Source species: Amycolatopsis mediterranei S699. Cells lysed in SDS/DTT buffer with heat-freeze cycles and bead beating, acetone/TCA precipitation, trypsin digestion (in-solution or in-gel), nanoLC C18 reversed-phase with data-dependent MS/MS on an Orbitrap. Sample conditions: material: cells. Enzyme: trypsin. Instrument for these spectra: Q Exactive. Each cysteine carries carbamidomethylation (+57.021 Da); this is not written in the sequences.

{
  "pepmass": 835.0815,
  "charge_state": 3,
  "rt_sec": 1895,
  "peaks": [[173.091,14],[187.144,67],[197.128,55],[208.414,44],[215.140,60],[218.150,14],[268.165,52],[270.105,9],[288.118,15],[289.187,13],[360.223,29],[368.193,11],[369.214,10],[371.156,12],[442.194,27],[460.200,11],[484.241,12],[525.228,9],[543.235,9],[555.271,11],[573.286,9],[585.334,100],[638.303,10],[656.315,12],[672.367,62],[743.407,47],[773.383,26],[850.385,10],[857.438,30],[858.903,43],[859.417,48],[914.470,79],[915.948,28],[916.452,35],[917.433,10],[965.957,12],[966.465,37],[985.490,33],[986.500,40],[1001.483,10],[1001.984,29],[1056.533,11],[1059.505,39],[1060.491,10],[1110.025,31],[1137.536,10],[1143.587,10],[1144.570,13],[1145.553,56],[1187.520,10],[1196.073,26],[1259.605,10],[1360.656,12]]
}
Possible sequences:
1. LTATDATLGDGKTDSAAGNASPQAAAK (confidence 99%)
Modified residues: none
Theoretical neutral mass: 2502.2198 Da
Cleavages seen: 16 of 26
From protein: Prealbumin-like fold domain-containing protein (RAM_41670, A0A9R0P5Q8)
Position in protein: 226-252
Stretches of unproven order: L1-T2, A3-D5, T7-L8, G9-K12, T13-D14, P22-Q23, A26-K27
Peak identities: 173.091 (int TA) | 187.144 (a2) | 197.128 (b2-H2O) | 215.140 (b2) | 218.150 (y2) | 268.165 (b3-H2O) | 288.118 (int ATD) | 289.187 (y3) | 360.223 (y4) | 368.193 (int PQAA) | 369.214 (b4-H2O) | 484.241 (b5-H2O) | 555.271 (b6-H2O) | 573.286 (b6) | 585.334 (y6) | 656.315 (b7-H2O) | 672.367 (y7) | 743.407 (y8) | 850.385 (y19-NH3^2+) | 857.438 (y9) | 858.903 (y19^2+) | 914.470 (y10) | 916.452 (b20^2+) | 985.490 (y11) | 986.500 (y11 isotope) | 1001.483 (y22^2+) | 1056.533 (y12) | 1143.587 (y13) | 1144.570 (b12) | 1360.656 (b14)